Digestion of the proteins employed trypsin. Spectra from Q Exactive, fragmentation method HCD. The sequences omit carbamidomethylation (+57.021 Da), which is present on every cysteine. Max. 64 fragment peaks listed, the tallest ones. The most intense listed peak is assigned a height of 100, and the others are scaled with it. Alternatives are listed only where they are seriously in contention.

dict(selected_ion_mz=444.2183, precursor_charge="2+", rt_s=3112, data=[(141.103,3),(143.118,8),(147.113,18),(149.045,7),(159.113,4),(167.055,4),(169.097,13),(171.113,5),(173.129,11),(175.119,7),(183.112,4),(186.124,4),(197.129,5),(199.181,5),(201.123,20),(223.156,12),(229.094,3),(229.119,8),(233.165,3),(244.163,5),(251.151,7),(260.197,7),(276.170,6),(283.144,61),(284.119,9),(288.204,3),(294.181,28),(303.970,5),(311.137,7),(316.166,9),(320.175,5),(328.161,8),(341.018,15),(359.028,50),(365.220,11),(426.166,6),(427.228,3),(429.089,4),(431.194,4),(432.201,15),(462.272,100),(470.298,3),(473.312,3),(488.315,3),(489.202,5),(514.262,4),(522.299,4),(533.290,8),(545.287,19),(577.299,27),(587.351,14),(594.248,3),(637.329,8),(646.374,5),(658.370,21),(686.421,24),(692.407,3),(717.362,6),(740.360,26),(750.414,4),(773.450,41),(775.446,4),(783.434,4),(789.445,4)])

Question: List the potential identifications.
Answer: FYDPAFK
Confidence in the match: 99%

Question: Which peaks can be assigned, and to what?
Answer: {"y(4)": 462.272, "a(2)": 283.144, "y(2)": 294.181, "y(5)": 577.299, "y(6)": 740.360, "y(1)": 147.113, "y(3)": 365.220, "PAF internal": 316.166, "b(2)": 311.137, "b(3)": 426.166, "y(2)-H2O": 276.170, "DPAF internal": 431.194}

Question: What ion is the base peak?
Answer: mz=462.272; ion=y(4); description=the last 4 residues (PAFK), charge 1+